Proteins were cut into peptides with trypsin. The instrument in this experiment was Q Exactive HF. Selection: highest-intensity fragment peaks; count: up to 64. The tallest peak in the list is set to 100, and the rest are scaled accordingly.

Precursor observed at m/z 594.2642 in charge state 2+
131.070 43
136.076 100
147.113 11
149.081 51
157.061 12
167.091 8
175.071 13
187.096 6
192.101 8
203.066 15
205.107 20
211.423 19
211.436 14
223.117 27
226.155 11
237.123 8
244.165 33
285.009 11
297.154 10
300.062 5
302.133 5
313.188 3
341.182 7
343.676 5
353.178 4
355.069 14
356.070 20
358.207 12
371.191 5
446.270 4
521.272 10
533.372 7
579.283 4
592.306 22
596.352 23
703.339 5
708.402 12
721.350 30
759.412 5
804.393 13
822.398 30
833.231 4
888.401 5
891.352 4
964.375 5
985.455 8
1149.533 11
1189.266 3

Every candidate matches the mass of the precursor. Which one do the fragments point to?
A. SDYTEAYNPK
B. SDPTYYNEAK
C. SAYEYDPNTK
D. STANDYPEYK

A fits best. Matched b and y ions by option: 9 for A, 4 for B, 1 for C and 1 for D.

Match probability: 0.99
Explained peaks:
immonium Y 136.08
y1+ 147.11
a2+ 175.07
b2+ 203.07
y2-H2O+ 226.16
y2+ 244.17
int TEA 302.13
y3-NH3+ 341.18
y3+ 358.21
y4+ 521.27
y5+ 592.31
y6-H2O+ 703.34
y6+ 721.35
y7-H2O+ 804.39
y7+ 822.40
y8+ 985.46